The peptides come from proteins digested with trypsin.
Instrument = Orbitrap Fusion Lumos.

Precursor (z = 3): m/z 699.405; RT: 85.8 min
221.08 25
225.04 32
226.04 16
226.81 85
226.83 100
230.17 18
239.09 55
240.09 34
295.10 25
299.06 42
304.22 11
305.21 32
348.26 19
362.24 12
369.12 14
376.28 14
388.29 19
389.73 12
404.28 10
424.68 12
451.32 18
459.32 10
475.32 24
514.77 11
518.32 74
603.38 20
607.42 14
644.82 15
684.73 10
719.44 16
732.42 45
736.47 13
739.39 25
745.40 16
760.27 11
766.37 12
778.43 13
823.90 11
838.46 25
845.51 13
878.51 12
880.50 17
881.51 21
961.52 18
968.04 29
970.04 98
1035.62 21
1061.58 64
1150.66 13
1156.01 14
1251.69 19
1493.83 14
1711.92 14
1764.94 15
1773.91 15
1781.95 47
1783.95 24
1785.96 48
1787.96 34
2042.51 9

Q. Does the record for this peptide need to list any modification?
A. Reportable modification: yes; a TMTpro tag on the N-terminus and a TMTpro tag on K11.

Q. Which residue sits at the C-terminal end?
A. Arginine, symbol R.

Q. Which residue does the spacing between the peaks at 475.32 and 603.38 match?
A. Delta = 128.06; match: glutamine (Q) (residue mass 128.06).

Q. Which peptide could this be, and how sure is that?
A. (tmtpro)-GLQEITDWIEK(tmtpro)R - 0.99

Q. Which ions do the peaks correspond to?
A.
y2++ 304.22
tag ion 305.21
b1 362.24
b2 475.32
y5++ 518.32
b3 603.38
y2 607.42
y3-NH3 719.44
b4 732.42
y3 736.47
b5 845.51
y5 1035.62
b7 1061.58
y6 1150.66
y7 1251.69
y9 1493.83

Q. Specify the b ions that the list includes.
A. b1, b2, b3, b4, b5 and b7.

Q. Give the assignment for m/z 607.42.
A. At m/z 607.42 the ion is y2, which denotes the last 2 residues (KR), charge 1+.

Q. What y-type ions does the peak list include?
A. y2, y3, y5, y6, y7 and y9.